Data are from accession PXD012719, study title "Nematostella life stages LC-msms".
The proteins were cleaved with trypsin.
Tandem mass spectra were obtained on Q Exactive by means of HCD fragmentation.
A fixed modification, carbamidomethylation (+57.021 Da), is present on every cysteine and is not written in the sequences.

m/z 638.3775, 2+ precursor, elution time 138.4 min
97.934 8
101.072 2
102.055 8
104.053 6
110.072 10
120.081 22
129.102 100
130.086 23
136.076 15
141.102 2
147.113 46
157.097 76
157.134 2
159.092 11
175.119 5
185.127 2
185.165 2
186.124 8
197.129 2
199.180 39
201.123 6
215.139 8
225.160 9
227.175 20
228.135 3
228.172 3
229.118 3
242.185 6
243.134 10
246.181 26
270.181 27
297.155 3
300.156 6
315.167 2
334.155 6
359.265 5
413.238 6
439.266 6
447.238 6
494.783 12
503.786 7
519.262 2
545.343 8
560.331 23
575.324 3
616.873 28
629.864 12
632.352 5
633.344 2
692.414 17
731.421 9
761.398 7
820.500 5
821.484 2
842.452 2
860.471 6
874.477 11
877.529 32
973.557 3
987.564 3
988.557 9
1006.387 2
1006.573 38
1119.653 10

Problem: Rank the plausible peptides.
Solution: (+43.01)-LLEGKFWLVK
Reliability: 0.90

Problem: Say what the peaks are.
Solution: 147.11 [y1] | 246.18 [y2] | 359.27 [y3] | 545.34 [y4] | 692.41 [y5] | 820.50 [y6] | 877.53 [y7] | 439.27 [y7^2] | 1006.57 [y8] | 503.79 [y8^2] | 1119.65 [y9] | 560.33 [y9^2] | 157.10 [b1] | 270.18 [b2] | 130.09 [y1-NH3] | 228.17 [y2-H2O] | 988.56 [y8-H2O] | 494.78 [y8-H2O^2] | 129.10 [a1] | 242.19 [a2] | 629.86 [precursor-NH3^2] | 186.12 [int GK] | 215.14 [int LE-CO] | 243.13 [int LE] | 297.16 [int EGK-H2O] | 300.16 [int LEG] | 315.17 [int EGK] | 334.16 [int FW] | 447.24 [int FWL] | 102.06 [immonium E] | 120.08 [immonium F] | 159.09 [immonium W]

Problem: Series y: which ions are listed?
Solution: y1, y2, y3, y4, y5, y6, y7, y8 and y9.

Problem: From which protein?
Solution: Uncharacterized protein (NEMVEDRAFT_v1g207263, A7S5U6), residues 1126 to 1135; number of other genes with the same peptide: 1.

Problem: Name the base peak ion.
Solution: At m/z 129.102: a1, corresponding to the first residue (L), charge 1+, minus CO.